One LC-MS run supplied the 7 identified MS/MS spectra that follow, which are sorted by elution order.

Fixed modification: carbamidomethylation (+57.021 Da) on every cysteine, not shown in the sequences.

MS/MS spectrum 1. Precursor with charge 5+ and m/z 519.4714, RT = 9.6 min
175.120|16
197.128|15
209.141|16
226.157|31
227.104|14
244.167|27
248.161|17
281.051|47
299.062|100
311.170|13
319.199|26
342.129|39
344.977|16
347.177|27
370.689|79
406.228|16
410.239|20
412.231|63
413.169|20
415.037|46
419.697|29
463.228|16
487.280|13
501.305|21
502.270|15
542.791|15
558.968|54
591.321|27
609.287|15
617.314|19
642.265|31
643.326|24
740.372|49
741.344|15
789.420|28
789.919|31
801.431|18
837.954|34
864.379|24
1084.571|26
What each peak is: y15^3 (558.968), internal PED (342.129), y15^2 (837.954), y14^2 isotope (789.919), y2-H2O (226.157), y14^2 (789.420), y16^3 (591.321), y2 (244.167), y9 (1084.571), b5 (410.239), internal PEDA (413.169), y9^2 (542.791), b4 (311.170)
Assignment: AAAPVPEDAPPPGNPKPEDKDQKPK (probable)

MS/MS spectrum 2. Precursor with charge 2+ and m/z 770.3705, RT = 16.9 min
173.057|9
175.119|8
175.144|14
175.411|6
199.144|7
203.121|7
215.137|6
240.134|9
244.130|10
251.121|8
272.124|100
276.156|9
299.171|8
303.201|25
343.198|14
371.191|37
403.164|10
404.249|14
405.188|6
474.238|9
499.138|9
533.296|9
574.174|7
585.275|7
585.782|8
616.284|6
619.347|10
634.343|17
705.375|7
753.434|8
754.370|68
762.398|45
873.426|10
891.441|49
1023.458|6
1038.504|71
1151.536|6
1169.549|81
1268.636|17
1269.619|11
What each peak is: b3 (272.124), y10 (1169.549), y9 (1038.504), y8 (891.441), y7 (762.398), b4 (371.191), y5 (634.343), y11 (1268.636), a4 (343.198), y3 (404.249), a3 (244.130), y8-H2O (873.426), b2 (173.057), y4 (533.296), y2 (276.156), y6 (705.375), y10^2 (585.275), internal VV (199.144), y10-H2O (1151.536)
Assignment: GDVVMFEGATEKEK (confident)

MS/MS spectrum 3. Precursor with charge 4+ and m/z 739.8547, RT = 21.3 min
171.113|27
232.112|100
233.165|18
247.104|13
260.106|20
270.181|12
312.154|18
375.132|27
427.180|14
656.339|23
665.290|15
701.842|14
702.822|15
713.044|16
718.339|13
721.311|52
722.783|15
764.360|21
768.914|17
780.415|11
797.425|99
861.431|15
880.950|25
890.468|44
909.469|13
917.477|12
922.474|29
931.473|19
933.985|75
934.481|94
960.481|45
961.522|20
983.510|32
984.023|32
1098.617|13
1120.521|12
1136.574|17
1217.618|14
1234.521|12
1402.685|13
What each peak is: a2 (232.112), y8 (960.481), b3 (375.132), internal PSKPVM[Oxidation] (656.339), y6 (764.360), b2 (260.106), internal VDP (312.154), y23^3 (861.431), y5 (665.290), y12^2 (701.842), internal DPVD (427.180), y12 (1402.685), y9 (1120.521)
Assignment: CVDPVDPSKPVM[Oxidation]VNPGKCPVVTEQCK (probable)

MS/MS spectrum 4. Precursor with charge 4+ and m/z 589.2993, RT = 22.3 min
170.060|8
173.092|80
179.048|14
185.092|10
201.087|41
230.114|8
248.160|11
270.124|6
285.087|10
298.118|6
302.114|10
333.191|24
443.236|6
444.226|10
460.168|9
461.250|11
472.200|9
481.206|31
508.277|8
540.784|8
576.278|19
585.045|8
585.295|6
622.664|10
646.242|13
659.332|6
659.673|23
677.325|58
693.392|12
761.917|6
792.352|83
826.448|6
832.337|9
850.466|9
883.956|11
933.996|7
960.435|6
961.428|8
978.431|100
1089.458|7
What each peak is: y12^2 (693.392), y2 (248.160), y15^2 (883.956), y16^3 (622.664), y13^3 (508.277), precursor-NH3^4 (585.045), b2 (230.114), y14^2 (826.448), precursor-NH3^4 isotope (585.295), y13^2 (761.917)
Assignment: QTMQVDEHARPQTTLEQLTK (probable)

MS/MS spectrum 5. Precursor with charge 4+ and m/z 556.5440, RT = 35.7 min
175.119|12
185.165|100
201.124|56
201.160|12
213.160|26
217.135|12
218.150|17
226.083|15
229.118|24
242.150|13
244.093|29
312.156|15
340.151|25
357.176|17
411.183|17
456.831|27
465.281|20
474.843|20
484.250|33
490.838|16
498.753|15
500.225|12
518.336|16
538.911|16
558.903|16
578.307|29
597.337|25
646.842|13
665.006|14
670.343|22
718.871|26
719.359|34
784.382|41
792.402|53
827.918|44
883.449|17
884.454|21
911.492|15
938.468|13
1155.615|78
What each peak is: a2 (185.165), y10 (1155.615), y2-NH3 (201.124), y14^2 (792.402), y15^2 (827.918), y4 (484.250), y10^2 (578.307), internal QD (244.093), y13^2 (718.871), b2 (213.160), y5 (597.337), internal DI (229.118), y16^2 (884.454), internal LQD (357.176), y2 (218.150), y8 (911.492), internal LQ (242.150), y11^2 (646.842)
Assignment: VLQDIAFGSHPFSQVLHEAK (confident)

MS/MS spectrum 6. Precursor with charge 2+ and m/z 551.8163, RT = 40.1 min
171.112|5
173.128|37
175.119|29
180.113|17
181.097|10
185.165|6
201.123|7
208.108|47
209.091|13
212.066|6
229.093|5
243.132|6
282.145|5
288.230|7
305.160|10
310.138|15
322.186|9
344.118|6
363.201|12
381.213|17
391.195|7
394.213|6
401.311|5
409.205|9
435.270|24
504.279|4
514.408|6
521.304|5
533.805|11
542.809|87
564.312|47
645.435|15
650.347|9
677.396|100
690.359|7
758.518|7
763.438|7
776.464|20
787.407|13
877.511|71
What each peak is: y5 (677.396), precursor-H2O^2 (542.809), y7 (877.511), b2-H2O (208.108), y4 (564.312), internal TV-CO (173.128), y1 (175.119), y3 (435.270), y6 (776.464), b3-NH3 (310.138), b2-NH3 (209.091), y2-NH3 (305.160), b4-NH3 (409.205), b6-H2O (650.347), y2 (322.186), b7-H2O (763.438), internal TV (201.123), internal LE (243.132), b5-H2O (521.304)
Assignment: QPTVLELFR (confident)

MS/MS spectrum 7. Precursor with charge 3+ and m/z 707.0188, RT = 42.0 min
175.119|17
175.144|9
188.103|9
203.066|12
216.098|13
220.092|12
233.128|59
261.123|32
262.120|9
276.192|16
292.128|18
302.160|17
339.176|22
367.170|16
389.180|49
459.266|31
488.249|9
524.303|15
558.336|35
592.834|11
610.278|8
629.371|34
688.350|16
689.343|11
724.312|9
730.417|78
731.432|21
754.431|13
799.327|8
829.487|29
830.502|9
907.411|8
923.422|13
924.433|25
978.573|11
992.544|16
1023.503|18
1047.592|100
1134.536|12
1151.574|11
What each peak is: y7 (730.417), y5 (558.336), y6 (629.371), y4 (459.266), y8 (829.487), y1 (175.119), y9 (992.544), b2 (216.098), a2 (188.103), b6 (799.327)
Assignment: NTYQEYLGSAYVTAVGNLR (confident)

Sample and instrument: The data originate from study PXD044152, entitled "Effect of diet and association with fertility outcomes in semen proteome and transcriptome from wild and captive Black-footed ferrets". Species sampled: Mustela nigripes. Semen from wild and captive black-footed ferrets kept on different diets (wild prairie dog diet, control horsemeat diet, vitamin E supplemented diet, carcass diet) was profiled by proteomics and transcriptomics to explore links between diet, captivity and fertility. For proteomics, semen from animals of the same diet group was pooled because protein amounts were small. Semen pellets lysed in RIPA buffer with protease/phosphatase inhibitors; S-Trap tryptic digestion; C18 nanoLC (60 min) on Orbitrap Exploris 480, data-dependent top-30 HCD acquisition; label-free quantification with MSFragger/IonQuant. Sample conditions: material: semen (pooled by diet group); method: C18 nanoLC 60 min, Orbitrap Exploris 480, data-dependent acquisition. The sample was digested using trypsin.